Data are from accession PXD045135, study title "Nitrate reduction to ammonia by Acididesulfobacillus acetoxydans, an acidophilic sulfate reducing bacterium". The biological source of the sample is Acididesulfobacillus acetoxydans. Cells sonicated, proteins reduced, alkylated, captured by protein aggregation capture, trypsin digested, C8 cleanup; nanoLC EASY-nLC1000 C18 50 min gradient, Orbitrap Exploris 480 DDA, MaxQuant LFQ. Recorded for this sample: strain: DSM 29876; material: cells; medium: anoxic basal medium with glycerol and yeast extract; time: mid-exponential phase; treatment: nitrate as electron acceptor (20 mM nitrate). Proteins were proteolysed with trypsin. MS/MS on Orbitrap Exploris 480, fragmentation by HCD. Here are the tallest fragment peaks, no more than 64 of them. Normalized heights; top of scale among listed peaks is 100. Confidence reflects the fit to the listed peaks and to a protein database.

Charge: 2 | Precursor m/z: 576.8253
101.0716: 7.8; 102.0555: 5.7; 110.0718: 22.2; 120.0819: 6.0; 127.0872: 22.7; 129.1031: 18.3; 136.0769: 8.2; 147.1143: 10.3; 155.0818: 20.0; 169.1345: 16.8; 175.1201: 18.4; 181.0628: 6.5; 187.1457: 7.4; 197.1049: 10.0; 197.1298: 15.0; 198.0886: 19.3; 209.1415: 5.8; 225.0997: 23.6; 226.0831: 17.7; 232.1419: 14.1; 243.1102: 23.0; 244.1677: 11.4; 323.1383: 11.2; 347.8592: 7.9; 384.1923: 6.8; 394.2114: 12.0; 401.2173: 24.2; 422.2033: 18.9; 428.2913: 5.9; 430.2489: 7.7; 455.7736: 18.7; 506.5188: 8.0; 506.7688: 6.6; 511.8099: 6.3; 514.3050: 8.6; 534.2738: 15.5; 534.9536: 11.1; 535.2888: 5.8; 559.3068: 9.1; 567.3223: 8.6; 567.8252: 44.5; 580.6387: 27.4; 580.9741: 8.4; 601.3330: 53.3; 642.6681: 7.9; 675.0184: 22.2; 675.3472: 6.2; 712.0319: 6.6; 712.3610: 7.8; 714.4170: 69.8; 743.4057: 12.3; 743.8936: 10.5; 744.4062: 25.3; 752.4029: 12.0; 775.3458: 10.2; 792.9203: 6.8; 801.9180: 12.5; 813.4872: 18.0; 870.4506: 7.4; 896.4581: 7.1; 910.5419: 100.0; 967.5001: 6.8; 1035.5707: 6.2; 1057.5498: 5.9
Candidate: QNPVLSIPER
Posterior probability: 0.99
Formula: C50H85N15O16 | Monoisotopic mass: 1151.6299 Da | Intensity explained: 51% | Bonds covered: 7 of 9 | Protein match: Molybdopterin oxidoreductase Fe4S4 domain protein (DEACI_1011, A0A8S0W260) | Location: 441-450 | Protein's organism: Acididesulfobacillus acetoxydans | Order not shown by the fragments: Q1-N2, P8-E9
Ion assignments:
175.1201: y(1)
401.2173: y(3)
514.3050: y(4)
601.3330: y(5)
714.4170: y(6)
813.4872: y(7)
910.5419: y(8)
455.7736: y(8)++
243.1102: b(2)
384.1923: y(3)-NH3
225.0997: b(2)-H2O
226.0831: b(2)-NH3
323.1383: b(3)-NH3
422.2033: b(4)-NH3
535.2888: b(5)-NH3
101.0716: a(1)
567.8252: p-H2O++
169.1345: internal PV-CO
197.1298: internal PV
102.0555: imm(E)